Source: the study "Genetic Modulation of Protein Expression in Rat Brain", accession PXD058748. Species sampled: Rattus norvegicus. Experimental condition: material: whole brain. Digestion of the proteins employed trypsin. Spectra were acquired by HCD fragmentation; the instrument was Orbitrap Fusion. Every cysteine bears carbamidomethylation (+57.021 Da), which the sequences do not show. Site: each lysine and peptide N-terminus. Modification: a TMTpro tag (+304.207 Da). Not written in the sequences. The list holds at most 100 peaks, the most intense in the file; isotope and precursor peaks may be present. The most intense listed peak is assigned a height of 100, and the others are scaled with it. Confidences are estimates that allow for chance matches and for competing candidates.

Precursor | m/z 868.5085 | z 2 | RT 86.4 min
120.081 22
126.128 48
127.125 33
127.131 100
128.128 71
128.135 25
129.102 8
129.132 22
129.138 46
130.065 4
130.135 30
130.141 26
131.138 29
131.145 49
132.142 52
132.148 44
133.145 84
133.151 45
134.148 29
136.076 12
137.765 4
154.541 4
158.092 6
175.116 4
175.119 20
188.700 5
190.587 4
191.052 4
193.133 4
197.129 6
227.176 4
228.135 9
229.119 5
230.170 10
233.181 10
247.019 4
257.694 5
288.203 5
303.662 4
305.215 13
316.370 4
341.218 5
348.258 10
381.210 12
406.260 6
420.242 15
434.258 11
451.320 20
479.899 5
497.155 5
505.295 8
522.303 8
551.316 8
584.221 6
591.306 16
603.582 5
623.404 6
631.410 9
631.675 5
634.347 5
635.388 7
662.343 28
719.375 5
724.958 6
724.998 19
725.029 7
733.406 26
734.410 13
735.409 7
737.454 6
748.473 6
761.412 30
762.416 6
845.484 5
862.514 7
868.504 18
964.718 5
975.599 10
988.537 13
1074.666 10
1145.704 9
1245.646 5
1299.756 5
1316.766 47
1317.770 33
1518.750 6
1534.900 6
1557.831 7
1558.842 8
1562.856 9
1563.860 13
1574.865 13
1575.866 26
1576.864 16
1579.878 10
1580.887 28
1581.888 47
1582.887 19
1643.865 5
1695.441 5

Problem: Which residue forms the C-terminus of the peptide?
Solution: R, that is, arginine.

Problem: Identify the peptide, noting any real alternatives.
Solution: DGNAVLNLLFSLR
Match confidence: firm

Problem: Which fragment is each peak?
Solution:
imm F	120.081
tag reporter	126.128
tag reporter	127.125
tag reporter	127.131
tag reporter	128.128
tag reporter	128.135
tag reporter	129.132
tag reporter	129.138
tag reporter	130.135
tag reporter	130.141
tag reporter	131.138
tag reporter	131.145
tag reporter	132.142
tag reporter	132.148
tag reporter	133.145
tag reporter	133.151
tag reporter	134.148
y1-17	158.092
y1	175.119
y2	288.203
tag ion	305.215
internal-LNL	341.218
b1	420.242
y4	522.303
b3	591.306
a4	634.347
y5	635.388
b4	662.343
y6	748.473
b5	761.412
b5 M+1	762.416
y7-17	845.484
y7	862.514
precursor^2	868.504
y8	975.599
b7	988.537
y9	1074.666
y10	1145.704
y12	1316.766
y12 M+1	1317.770

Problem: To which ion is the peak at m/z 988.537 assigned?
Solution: m/z 988.537 is labelled b7, which refers to the first 7 residues (DGNAVLN), charge 1+.

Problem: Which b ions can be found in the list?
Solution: b1, b3, b4, b5 and b7.